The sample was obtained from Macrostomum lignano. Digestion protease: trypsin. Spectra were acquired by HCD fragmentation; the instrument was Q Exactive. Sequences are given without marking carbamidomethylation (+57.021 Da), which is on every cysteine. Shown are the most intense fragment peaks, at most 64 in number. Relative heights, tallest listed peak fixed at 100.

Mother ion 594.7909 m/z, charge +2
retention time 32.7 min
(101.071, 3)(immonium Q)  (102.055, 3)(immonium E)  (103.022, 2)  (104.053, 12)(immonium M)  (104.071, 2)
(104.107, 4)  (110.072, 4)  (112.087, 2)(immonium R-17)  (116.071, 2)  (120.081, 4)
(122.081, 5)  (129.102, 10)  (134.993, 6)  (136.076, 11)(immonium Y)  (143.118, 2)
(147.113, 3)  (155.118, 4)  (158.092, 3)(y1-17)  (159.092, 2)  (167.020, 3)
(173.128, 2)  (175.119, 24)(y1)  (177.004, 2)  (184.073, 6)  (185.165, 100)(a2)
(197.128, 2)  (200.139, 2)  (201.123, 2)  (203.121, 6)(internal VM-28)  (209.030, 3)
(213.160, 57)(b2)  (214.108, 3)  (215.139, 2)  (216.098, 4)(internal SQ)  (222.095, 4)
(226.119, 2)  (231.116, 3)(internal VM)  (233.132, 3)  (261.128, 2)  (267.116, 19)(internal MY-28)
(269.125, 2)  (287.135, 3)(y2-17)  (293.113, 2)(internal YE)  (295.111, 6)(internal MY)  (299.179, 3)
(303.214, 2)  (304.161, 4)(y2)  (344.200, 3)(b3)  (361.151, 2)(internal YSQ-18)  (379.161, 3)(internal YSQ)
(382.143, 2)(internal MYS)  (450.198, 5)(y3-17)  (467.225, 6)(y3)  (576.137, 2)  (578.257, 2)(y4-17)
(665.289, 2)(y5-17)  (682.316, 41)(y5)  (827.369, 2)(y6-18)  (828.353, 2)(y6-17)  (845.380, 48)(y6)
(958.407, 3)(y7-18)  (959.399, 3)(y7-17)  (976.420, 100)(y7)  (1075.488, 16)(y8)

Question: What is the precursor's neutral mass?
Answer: That works out to 1187.567 Da: (m/z − 1.00728) × 2.

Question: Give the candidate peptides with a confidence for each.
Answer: IVMYSQYER
Confidence in the match: secure

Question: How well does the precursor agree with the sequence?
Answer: Theoretical m/z 594.7895; mass error +2.3 ppm.